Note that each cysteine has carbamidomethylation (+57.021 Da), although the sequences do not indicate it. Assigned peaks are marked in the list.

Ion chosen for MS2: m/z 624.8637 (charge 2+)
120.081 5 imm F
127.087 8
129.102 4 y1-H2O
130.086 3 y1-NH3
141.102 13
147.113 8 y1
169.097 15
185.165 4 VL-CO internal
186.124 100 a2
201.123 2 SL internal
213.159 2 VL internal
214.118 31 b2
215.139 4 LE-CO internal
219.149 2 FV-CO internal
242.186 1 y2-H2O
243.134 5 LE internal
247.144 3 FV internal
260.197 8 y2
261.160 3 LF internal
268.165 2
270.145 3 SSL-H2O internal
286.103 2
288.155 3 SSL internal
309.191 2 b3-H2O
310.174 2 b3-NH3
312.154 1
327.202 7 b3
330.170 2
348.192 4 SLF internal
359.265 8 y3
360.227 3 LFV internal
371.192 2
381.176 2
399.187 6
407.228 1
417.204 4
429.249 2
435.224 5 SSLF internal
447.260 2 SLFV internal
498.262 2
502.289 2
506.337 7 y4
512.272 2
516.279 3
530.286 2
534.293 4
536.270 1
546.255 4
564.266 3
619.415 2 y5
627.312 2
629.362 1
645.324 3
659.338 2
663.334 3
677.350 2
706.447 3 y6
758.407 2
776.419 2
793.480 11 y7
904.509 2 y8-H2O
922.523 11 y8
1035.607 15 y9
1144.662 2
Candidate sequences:
- NVLESSLFVIK (confident, 99%)
Modified residues: none
Precursor mass error: +0.2 ppm
Matched intensity: 73%
Bond coverage: 9 of 10
Observed mass: 1247.713 Da
Order not shown by the fragments: N1-V2

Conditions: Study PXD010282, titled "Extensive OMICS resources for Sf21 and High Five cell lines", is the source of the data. Organisms in this study: Spodoptera frugiperda and Trichoplusia ni. Proteolysis was carried out with trypsin. Fragment peaks have been charge-reduced to 1+ wherever their charge could be determined.